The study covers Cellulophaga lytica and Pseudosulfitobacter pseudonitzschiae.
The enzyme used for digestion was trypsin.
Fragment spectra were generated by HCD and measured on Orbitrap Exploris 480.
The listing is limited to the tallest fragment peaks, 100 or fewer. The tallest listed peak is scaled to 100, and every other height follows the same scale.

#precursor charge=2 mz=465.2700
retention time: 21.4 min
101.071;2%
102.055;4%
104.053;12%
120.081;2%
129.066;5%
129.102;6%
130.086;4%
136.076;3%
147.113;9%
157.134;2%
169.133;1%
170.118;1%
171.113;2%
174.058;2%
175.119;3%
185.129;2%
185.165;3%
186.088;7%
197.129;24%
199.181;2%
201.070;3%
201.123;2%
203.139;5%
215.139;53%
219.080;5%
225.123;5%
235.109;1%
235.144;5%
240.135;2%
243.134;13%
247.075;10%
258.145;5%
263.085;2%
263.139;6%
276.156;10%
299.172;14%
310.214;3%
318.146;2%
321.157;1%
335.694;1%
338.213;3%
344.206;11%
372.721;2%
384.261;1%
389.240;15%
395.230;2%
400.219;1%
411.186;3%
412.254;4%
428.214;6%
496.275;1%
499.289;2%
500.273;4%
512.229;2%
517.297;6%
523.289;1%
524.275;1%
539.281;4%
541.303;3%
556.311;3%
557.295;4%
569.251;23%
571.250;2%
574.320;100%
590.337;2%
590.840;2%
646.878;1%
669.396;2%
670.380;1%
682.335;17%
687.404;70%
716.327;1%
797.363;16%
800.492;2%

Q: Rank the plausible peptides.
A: EIIGQLEK - confident, 99%

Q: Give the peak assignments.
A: 574.320 [y5], 687.404 [y6], 215.139 [a2], 389.240 [y3], 299.172 [IGQ internal], 243.134 [b2], 344.206 [y6(2+)], 276.156 [y2], 147.113 [y1], 186.088 [GQ internal], 517.297 [y4], 129.102 [y1-18], 428.214 [GQLE internal], 258.145 [y2-18], 225.123 [b2-18], 102.055 [a1], 557.295 [y5-17], 500.273 [y4-17], 130.086 [y1-17], 412.254 [IIGQ internal], 541.303 [b5], 556.311 [y5-18], 171.113 [IG internal], 800.492 [y7], 499.289 [y4-18], 395.230 [b4-18], 101.071 [imm(Q)], 669.396 [y6-18], 523.289 [b5-18], 670.380 [y6-17], 524.275 [b5-17], 335.694 [y6-17(2+)]

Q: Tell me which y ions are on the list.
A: y1, y2, y3, y4, y5, y6 and y7.

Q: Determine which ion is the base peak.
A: Peak m/z 574.320 -> y5: the last 5 residues (GQLEK), charge 1+.